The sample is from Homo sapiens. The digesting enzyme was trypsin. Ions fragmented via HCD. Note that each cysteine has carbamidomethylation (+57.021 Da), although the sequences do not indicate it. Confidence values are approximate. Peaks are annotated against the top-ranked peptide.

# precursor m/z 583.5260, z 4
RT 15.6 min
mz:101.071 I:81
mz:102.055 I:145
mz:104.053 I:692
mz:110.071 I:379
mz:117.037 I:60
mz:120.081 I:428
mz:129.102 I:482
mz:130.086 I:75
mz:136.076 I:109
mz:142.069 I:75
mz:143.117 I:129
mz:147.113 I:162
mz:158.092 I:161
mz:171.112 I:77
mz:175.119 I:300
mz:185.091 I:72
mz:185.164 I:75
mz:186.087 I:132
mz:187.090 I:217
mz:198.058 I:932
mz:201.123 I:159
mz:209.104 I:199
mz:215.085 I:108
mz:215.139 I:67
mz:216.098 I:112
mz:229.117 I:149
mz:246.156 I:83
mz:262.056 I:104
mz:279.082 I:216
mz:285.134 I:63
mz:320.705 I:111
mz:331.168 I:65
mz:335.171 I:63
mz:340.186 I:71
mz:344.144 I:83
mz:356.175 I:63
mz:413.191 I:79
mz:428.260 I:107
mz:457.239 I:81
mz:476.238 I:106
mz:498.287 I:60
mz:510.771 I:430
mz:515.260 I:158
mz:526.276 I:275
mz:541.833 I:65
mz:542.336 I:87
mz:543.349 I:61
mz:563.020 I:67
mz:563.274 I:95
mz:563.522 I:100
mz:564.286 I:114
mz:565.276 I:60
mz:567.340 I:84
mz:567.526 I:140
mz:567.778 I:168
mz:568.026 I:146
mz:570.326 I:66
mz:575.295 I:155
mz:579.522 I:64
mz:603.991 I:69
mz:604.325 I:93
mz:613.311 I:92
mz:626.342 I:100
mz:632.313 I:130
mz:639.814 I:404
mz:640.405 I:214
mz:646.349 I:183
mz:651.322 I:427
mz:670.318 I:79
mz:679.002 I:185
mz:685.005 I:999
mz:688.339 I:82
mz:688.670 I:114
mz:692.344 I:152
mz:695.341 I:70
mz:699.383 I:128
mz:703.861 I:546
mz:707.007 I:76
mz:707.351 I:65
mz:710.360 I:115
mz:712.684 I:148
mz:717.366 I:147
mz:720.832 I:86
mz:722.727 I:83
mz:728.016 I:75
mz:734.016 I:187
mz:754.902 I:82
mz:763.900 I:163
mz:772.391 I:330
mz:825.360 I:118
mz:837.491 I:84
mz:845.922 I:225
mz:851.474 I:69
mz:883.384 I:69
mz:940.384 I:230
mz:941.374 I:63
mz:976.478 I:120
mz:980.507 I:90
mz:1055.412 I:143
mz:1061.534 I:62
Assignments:
- y1, 175.119
- y6, 717.366
- y8++, 510.771
- y9++, 575.295
- y10++, 639.814
- y11++, 703.861
- y12++, 772.391
- y12+++, 515.260
- y13++, 845.922
- y13+++, 564.286
- y14+++, 613.311
- y15+++, 632.313
- y16++, 976.478
- y16+++, 651.322
- y17+++, 685.005
- y18+++, 734.016
- b2, 279.082
- y1-NH3, 158.092
- y11-NH3++, 695.341
- b2-CH4SO, 215.085
- prec-CH4SO++++, 567.526
- int. NA, 186.087
- int. TGG, 216.098
- int. FH, 285.134
- Imm-E, 102.055
- Imm-M, 104.053
- Imm-H, 110.071
- Imm-F, 120.081
- Imm-Y, 136.076
- prec-CH4SO++++ isotope, 567.778
- prec-CH4SO++++ 2nd isotope, 568.026
Putative peptide: MM(+15.99)TGGFFHKEEFRPNAPYR (prob. 0.65); alternatively M(+15.99)MTGGFFHKEEFRPNAPYR (prob. 0.30)
Localization is not certain.
Protein match: 4-aminobutyrate aminotransferase, mitochondrial (ABAT, P80404); Location: 359-377; Organism: Homo sapiens; Measured neutral mass: 2330.075 Da